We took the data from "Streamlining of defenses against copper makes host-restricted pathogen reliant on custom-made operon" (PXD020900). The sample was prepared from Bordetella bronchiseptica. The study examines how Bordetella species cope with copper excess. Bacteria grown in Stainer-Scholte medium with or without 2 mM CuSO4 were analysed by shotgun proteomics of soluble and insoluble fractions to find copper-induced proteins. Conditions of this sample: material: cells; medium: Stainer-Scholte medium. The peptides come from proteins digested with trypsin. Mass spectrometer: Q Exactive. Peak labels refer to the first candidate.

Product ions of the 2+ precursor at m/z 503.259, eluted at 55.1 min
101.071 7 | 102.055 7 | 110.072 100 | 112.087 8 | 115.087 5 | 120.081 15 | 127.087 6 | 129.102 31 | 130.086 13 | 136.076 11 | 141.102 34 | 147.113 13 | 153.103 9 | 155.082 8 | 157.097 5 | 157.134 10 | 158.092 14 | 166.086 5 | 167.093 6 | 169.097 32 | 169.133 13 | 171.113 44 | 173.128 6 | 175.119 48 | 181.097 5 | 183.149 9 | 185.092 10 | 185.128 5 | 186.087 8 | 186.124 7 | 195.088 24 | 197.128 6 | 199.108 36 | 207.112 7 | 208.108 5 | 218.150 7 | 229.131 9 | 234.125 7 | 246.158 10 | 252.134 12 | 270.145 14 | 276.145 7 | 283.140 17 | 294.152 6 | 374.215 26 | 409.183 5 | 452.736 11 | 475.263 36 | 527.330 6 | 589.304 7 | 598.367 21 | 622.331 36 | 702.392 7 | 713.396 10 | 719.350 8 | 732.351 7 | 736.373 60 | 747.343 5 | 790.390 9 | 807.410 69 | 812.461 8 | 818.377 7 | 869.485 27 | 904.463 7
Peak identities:
y1 175.119
y2 246.158
y4 374.215
y5 475.263
y6 622.331
y7 736.373
y8 807.410
y9 904.463
y9²⁺ 452.736
b2 199.108
b3 270.145
y1-NH3 158.092
y2-NH3 229.131
y7-NH3 719.350
y8-NH3 790.390
b2-H2O 181.097
b3-H2O 252.134
a2 171.113
PA-CO internal 141.102
PA internal 169.097
AN internal 186.087
PAN internal 283.140
imm(R-NH3) 112.087
imm(F) 120.081
Possible identities:
#1 TPANFTGAAR (confidence 99%)
Modified residues: none | Molecular formula: C43H68N14O14 | Calculated mass: 1004.5039 Da | Explained intensity: 55% | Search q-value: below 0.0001 | Organism: Bordetella bronchiseptica
Probable co-eluting peptide: HGVDAPALAR, 2+, precursor 503.78. Ions: b2 195.088, b4 409.183, y5 527.330, y6 598.367, y7 713.396, y8 812.461, y9 869.485